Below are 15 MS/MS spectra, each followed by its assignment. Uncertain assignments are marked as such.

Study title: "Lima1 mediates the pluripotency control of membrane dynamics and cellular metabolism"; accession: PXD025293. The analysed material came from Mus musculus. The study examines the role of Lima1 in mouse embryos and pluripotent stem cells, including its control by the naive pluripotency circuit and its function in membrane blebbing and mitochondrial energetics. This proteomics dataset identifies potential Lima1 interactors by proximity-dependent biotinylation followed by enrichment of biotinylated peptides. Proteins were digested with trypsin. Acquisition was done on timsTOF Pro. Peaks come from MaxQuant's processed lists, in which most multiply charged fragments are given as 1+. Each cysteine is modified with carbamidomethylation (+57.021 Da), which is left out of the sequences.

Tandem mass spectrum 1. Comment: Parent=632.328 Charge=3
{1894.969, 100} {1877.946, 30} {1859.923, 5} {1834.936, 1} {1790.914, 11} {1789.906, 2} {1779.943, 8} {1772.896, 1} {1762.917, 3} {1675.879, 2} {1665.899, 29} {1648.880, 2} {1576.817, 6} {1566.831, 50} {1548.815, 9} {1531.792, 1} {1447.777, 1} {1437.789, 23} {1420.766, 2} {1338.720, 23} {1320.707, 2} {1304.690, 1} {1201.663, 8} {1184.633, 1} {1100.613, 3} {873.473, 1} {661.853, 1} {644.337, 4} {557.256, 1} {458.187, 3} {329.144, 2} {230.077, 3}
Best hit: none found

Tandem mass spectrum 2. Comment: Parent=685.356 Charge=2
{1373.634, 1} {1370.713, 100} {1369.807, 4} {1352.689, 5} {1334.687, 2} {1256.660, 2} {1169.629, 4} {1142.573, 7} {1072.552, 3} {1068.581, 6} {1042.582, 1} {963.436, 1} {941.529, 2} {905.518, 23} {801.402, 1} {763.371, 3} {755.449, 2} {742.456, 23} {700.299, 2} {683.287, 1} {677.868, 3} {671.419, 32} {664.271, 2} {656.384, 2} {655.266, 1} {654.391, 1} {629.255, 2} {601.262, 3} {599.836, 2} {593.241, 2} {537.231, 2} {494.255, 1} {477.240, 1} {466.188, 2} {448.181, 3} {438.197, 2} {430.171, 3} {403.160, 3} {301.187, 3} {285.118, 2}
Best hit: unidentified

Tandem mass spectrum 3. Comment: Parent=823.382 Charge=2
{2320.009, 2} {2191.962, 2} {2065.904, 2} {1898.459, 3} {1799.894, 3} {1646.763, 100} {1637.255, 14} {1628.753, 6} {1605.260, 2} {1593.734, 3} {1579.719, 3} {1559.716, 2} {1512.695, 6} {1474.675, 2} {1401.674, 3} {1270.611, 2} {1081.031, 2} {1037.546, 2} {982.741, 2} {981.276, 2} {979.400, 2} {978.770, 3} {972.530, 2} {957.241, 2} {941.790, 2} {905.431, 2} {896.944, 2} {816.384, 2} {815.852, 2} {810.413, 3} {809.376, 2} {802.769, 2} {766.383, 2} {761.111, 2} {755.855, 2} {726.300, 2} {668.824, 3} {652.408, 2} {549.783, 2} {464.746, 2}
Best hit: no confident match

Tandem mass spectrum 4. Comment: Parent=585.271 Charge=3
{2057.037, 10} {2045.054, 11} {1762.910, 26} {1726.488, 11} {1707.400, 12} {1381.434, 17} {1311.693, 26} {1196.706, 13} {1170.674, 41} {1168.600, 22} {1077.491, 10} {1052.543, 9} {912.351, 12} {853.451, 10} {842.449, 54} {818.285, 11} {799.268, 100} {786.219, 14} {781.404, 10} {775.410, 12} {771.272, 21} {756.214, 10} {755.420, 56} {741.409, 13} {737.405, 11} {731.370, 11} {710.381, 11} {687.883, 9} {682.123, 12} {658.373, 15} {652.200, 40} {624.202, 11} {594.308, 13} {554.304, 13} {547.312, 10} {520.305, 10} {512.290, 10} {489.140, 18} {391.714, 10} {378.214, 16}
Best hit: unknown

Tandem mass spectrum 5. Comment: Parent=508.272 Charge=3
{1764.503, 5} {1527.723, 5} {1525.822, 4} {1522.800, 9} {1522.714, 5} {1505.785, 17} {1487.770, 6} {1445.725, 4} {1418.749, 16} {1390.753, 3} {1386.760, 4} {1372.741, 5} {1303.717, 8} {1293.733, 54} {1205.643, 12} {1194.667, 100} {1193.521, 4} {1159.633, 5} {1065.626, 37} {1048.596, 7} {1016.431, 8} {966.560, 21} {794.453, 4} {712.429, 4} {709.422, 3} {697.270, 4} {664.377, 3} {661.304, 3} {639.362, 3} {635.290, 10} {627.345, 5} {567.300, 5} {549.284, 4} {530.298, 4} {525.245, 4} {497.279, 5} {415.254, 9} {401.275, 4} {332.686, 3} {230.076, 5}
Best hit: unidentified

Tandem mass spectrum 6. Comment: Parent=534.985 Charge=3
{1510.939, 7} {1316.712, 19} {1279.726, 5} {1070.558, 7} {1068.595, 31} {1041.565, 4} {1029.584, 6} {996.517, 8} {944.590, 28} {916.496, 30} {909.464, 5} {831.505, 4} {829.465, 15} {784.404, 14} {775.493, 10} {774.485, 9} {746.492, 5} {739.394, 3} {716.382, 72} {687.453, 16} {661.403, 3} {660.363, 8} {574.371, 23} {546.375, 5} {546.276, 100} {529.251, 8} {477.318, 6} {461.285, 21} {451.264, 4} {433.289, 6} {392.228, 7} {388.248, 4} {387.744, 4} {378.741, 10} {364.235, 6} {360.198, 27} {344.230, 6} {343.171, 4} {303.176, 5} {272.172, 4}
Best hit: PLLHLLSLGLWGQR (highly likely, 90%)
Fragment ions: y2 303.176, y3 360.198, y4 546.276, y6 716.382, y7 829.465, y8 916.496, y9 1029.584, y11 1279.726, b4 461.285, b5 574.371, b6 687.453, b6(2+) 344.230, b7 774.485, b7(2+) 387.744, b9 944.590, y3-NH3 343.171, y4-NH3 529.251, b7-H2O(2+) 378.741, a4 433.289, a5 546.375, a7 746.492, internal-LLH 364.235, internal-HLLS 451.264, internal-LLHL 477.318

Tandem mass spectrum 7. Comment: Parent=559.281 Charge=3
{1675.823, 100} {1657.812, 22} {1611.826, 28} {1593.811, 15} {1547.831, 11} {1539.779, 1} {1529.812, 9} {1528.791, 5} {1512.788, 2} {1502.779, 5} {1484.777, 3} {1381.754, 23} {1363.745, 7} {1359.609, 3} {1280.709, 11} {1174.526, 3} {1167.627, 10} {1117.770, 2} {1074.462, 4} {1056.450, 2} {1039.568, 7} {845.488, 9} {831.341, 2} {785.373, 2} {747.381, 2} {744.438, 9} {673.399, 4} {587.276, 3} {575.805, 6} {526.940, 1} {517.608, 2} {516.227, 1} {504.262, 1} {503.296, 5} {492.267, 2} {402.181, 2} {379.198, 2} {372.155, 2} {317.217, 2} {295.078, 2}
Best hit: MATSTRPPSPM[Oxidation]QSLR (about even, 40%)
Fragment ions: y4 503.296, y6 747.381, b11(2+) 587.276, p 1675.823

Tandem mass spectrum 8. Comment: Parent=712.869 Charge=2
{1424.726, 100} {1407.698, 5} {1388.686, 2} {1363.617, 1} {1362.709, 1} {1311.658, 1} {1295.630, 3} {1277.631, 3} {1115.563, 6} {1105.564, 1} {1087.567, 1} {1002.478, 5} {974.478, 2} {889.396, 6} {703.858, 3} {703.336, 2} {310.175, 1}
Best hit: no reliable match

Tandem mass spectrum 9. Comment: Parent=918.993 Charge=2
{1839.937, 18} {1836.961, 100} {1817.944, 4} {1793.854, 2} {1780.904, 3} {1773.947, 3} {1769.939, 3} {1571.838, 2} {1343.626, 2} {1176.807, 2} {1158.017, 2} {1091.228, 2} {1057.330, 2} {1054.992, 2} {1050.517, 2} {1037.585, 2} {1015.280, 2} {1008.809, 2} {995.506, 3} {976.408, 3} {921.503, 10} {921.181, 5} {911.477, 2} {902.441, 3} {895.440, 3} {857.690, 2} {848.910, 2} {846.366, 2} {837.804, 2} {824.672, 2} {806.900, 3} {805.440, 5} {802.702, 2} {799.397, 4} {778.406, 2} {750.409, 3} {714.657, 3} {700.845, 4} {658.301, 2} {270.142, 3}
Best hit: no reliable match

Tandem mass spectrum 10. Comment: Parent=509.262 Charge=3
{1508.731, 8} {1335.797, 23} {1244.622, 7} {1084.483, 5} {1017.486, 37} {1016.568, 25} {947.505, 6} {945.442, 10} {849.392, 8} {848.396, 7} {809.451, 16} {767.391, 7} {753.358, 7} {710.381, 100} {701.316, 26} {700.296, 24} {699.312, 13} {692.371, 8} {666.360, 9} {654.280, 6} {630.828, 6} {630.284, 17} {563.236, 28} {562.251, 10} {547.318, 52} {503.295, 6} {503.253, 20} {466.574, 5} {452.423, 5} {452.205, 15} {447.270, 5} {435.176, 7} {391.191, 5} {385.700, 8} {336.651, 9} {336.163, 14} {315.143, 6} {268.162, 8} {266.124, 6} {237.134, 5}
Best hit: QHWQHVYTAVTR (highly likely, 90%)
Fragment ions: y5 547.318, y6 710.381, y7 809.451, y10(2+) 630.828, y11(3+) 466.574, b2 266.124, b3 452.205, y6-H2O 692.371, b3-NH3 435.176, b4-H2O 562.251, b4-NH3 563.236, b5-H2O 699.312, b5-NH3 700.296, p-H2O(3+) 503.253, internal-HV 237.134, internal-WQ 315.143

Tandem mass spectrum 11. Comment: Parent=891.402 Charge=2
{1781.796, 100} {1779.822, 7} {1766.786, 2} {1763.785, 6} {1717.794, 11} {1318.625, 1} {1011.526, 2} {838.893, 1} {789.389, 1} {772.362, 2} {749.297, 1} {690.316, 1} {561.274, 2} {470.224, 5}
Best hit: TFTDHM[Oxidation]LMVEWNNK (highly likely, 85%)
Fragment ions: y4 561.274, y5 690.316, y6 789.389, b6 749.297, y6-NH3 772.362, p 1781.796

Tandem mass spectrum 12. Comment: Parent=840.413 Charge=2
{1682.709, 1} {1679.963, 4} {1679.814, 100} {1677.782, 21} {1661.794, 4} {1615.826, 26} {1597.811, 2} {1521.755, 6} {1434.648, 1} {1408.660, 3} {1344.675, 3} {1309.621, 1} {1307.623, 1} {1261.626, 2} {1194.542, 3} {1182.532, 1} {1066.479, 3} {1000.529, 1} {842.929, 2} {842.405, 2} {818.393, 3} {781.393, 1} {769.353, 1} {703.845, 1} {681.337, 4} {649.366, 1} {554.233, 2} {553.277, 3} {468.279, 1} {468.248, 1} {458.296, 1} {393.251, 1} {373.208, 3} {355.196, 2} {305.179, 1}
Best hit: SALTIQM[Oxidation]THQCFVK (almost certain, 99%)
Fragment ions: y3 393.251, y4 553.277, y5 681.337, y6 818.393, y8 1066.479, y9 1194.542, y10 1307.623, y11 1408.660, y12 1521.755, b4 373.208, b12 1434.648, y11-CH4SO 1344.675, b4-H2O 355.196, b5-H2O 468.279, p 1679.814

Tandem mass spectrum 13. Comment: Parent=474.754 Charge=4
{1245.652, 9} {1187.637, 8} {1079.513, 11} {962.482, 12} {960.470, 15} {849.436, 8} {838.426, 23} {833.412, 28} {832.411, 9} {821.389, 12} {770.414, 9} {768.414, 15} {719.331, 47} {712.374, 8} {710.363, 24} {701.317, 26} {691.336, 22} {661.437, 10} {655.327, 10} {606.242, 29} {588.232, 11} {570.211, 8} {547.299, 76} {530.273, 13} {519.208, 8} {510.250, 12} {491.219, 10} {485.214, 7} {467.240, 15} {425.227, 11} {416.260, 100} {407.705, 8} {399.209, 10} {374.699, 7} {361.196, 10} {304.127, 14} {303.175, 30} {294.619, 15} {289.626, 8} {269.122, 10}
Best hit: LIPHM[Oxidation]HSIIQYMLQR (highly likely, 90%)
Fragment ions: y2 303.175, y3 416.260, y4 547.299, y5 710.363, y6 838.426, b7 832.411, y4-NH3 530.273, y6-NH3 821.389, b7-CH4SO 768.414, b7-H2O(2+) 407.705, internal-M[Oxidation]HSI 485.214, internal-PHM[Oxidation]H 519.208, internal-PHM[Oxidation]HS 606.242, internal-PHM[Oxidation]HSI 719.331

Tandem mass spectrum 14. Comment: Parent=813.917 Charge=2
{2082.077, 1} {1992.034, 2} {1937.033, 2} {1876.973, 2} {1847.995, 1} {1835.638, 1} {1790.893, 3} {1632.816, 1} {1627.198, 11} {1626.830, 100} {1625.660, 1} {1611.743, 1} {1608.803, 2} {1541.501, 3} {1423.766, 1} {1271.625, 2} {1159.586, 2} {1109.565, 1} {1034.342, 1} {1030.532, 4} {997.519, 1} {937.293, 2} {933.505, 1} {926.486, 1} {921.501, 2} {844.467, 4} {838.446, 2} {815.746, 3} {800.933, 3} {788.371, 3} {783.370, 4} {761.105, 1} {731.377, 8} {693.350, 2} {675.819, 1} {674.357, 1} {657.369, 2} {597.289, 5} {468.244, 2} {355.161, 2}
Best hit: unknown

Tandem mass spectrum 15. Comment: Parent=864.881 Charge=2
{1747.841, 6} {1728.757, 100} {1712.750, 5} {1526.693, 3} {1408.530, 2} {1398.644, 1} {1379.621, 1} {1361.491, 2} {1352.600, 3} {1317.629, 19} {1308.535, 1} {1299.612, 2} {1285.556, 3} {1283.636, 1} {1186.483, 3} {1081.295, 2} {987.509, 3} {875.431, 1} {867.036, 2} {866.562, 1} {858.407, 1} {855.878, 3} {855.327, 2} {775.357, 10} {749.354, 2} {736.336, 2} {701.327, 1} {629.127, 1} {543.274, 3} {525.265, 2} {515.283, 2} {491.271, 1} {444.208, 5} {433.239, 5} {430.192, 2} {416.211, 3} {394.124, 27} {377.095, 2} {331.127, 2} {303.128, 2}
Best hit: none found